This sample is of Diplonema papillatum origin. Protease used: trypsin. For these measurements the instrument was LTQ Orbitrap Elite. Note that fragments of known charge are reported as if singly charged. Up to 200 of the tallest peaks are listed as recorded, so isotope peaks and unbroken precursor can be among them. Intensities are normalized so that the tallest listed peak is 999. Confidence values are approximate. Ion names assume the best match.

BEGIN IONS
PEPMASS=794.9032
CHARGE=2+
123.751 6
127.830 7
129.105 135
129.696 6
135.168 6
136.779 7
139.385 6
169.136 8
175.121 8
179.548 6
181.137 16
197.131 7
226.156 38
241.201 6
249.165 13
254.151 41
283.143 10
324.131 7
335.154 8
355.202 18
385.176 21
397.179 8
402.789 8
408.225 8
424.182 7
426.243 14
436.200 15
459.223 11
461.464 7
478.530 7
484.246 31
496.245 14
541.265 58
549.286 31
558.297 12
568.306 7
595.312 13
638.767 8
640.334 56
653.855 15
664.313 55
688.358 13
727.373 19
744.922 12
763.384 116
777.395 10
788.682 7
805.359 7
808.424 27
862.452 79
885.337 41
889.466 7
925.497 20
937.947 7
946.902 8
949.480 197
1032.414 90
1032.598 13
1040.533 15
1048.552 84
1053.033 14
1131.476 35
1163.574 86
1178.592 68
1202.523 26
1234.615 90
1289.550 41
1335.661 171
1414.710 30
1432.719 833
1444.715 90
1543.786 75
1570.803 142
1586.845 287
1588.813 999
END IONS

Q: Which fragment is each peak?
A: 175.12 -> y_1 | 335.15 -> y_2 | 436.20 -> y_3 | 549.29 -> y_4 | 664.31 -> y_5 | 763.38 -> y_6 | 862.45 -> y_7 | 949.48 -> y_8 | 1048.55 -> y_9 | 1163.57 -> y_10 | 1234.62 -> y_11 | 1335.66 -> y_12 | 1432.72 -> y_13 | 254.15 -> b_2 | 355.20 -> b_3 | 426.24 -> b_4 | 541.27 -> b_5 | 640.33 -> b_6 | 727.37 -> b_7 | 925.50 -> b_9 | 1040.53 -> b_10 | 1414.71 -> b_13 | 408.23 -> b_4-H2O | 808.42 -> b_8-H2O | 129.11 -> a_1 | 226.16 -> a_2 | 1588.81 -> precursor | 385.18 -> internal PTAD | 484.25 -> internal PTADV

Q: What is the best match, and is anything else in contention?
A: (+57.02)-VPTADVSVVDLTC(+57.02)R
ID confidence: 85%

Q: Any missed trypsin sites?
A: No missed cleavages.

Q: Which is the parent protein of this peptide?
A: Glyceraldehyde-3-phosphate dehydrogenase (A0A0B6VU01), residues 233 to 246.